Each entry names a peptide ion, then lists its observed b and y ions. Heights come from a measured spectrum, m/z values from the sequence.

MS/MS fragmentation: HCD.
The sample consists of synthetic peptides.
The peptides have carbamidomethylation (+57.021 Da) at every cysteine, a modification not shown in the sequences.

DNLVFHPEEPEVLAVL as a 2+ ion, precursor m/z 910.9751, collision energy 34
mass=132.1019;height=8 <y1>
mass=230.0771;height=54 <b2>
mass=231.1703;height=41 <y2>
mass=302.2074;height=3 <y3>
mass=343.1612;height=54 <b3>
mass=442.2296;height=33 <b4>
mass=541.2511;height=4 <b9^2+>
mass=589.2980;height=14 <b5>
mass=589.7775;height=8 <b10^2+>
mass=654.2988;height=50 <b11^2+>
mass=703.8329;height=41 <b12^2+>
mass=726.3569;height=57 <b6>
mass=760.3750;height=9 <b13^2+>
mass=795.8936;height=5 <b14^2+>
mass=796.4401;height=4 <y14^2+>
mass=952.4523;height=12 <b8>
mass=1081.4949;height=79 <b9>
mass=1307.5902;height=100 <b11>
mass=1406.6587;height=55 <b12>
mass=1519.7427;height=3 <b13>
mass=1590.7799;height=2 <b14>

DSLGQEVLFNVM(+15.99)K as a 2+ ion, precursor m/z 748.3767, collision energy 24
mass=147.1128;height=15 <y1>
mass=203.0663;height=17 <b2>
mass=294.1482;height=36 <y2>
mass=316.1503;height=19 <b3>
mass=373.1718;height=24 <b4>
mass=393.2166;height=21 <y3>
mass=498.2652;height=1 <y8^2+>
mass=501.2303;height=21 <b5>
mass=507.2596;height=65 <y4>
mass=562.2944;height=7 <y9^2+>
mass=590.8052;height=11 <y10^2+>
mass=630.2729;height=33 <b6>
mass=647.3472;height=32 <y11^2+>
mass=654.3279;height=87 <y5>
mass=690.8632;height=2 <y12^2+>
mass=729.3414;height=28 <b7>
mass=767.4120;height=100 <y6>
mass=842.4254;height=16 <b8>
mass=866.4804;height=65 <y7>
mass=989.4938;height=11 <b9>
mass=995.5230;height=71 <y8>
mass=1103.5367;height=2 <b10>
mass=1123.5817;height=18 <y9>
mass=1180.6030;height=65 <y10>
mass=1202.6052;height=6 <b11>
mass=1293.6871;height=3 <y11>
mass=1349.6406;height=3 <b12>

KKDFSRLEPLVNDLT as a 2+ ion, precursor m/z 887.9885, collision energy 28
mass=233.1496;height=6 <y2>
mass=257.1972;height=4 <b2>
mass=372.2242;height=5 <b3>
mass=462.2195;height=4 <y4>
mass=551.3062;height=2 <b9^2+>
mass=607.8482;height=11 <b10^2+>
mass=657.3824;height=30 <b11^2+>
mass=714.4039;height=20 <b12^2+>
mass=762.4257;height=3 <b6>
mass=771.4247;height=19 <y7>
mass=771.9174;height=91 <b13^2+>
mass=823.9410;height=6 <y14^2+>
mass=828.4594;height=100 <b14^2+>
mass=875.5098;height=4 <b7>
mass=1004.5524;height=35 <b8>
mass=1214.6892;height=11 <b10>
mass=1256.6844;height=3 <y11>
mass=1313.7576;height=18 <b11>
mass=1403.7529;height=6 <y12>
mass=1427.8005;height=4 <b12>
mass=1518.7799;height=8 <y13>
mass=1542.8275;height=4 <b13>

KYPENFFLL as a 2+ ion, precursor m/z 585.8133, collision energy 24
mass=132.1019;height=34 <y1>
mass=245.1860;height=39 <y2>
mass=292.1656;height=10 <b2>
mass=389.2183;height=1 <b3>
mass=390.1898;height=11 <b6^2+>
mass=392.2544;height=3 <y3>
mass=463.7240;height=28 <b7^2+>
mass=518.2609;height=3 <b4>
mass=520.2660;height=22 <b8^2+>
mass=539.3228;height=1 <y4>
mass=632.3038;height=7 <b5>
mass=653.3657;height=1 <y5>
mass=779.3723;height=42 <b6>
mass=879.4611;height=14 <y7>
mass=926.4407;height=100 <b7>
mass=1039.5248;height=64 <b8>
mass=1042.5244;height=1 <y8>

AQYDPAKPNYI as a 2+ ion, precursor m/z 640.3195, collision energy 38
mass=132.1019;height=12 <y1>
mass=200.1030;height=100 <b2>
mass=295.1652;height=14 <y2>
mass=363.1663;height=5 <b3>
mass=401.7265;height=6 <y7^2+>
mass=409.2082;height=3 <y3>
mass=478.1932;height=5 <b4>
mass=506.2609;height=62 <y4>
mass=634.3559;height=22 <y5>
mass=705.3930;height=4 <y6>
mass=802.4457;height=40 <y7>
mass=917.4727;height=3 <y8>
mass=985.4738;height=3 <b9>
mass=1080.5360;height=4 <y9>

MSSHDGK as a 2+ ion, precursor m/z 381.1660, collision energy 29
mass=147.1128;height=12 <y1>
mass=204.1343;height=28 <y2>
mass=219.0798;height=8 <b2>
mass=228.6137;height=3 <y4^2+>
mass=272.1297;height=5 <y5^2+>
mass=315.6457;height=10 <y6^2+>
mass=319.1612;height=27 <y3>
mass=443.1707;height=2 <b4>
mass=456.2201;height=26 <y4>
mass=543.2521;height=34 <y5>
mass=558.1977;height=8 <b5>
mass=630.2842;height=100 <y6>

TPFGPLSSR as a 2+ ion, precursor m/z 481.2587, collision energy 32
mass=175.1190;height=4 <y1>
mass=199.1077;height=19 <b2>
mass=262.1510;height=2 <y2>
mass=280.1635;height=17 <y5^2+>
mass=308.6743;height=3 <y6^2+>
mass=346.1761;height=6 <b3>
mass=349.1830;height=9 <y3>
mass=382.2085;height=3 <y7^2+>
mass=403.1976;height=6 <b4>
mass=430.7349;height=46 <y8^2+>
mass=462.2671;height=5 <y4>
mass=559.3198;height=36 <y5>
mass=613.3344;height=1 <b6>
mass=616.3413;height=100 <y6>
mass=763.4097;height=79 <y7>
mass=860.4625;height=7 <y8>

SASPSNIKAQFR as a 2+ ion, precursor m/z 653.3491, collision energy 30
mass=159.0764;height=15 <b2>
mass=175.1190;height=4 <y1>
mass=246.1084;height=9 <b3>
mass=322.1874;height=3 <y2>
mass=438.7561;height=4 <y7^2+>
mass=450.2459;height=4 <y3>
mass=482.2722;height=6 <y8^2+>
mass=521.2831;height=17 <y4>
mass=530.7985;height=100 <y9^2+>
mass=574.3146;height=56 <y10^2+>
mass=609.8331;height=4 <y11^2+>
mass=649.3780;height=26 <y5>
mass=657.3203;height=3 <b7>
mass=762.4621;height=9 <y6>
mass=876.5050;height=8 <y7>
mass=963.5370;height=12 <y8>
mass=1060.5898;height=33 <y9>
mass=1147.6218;height=6 <y10>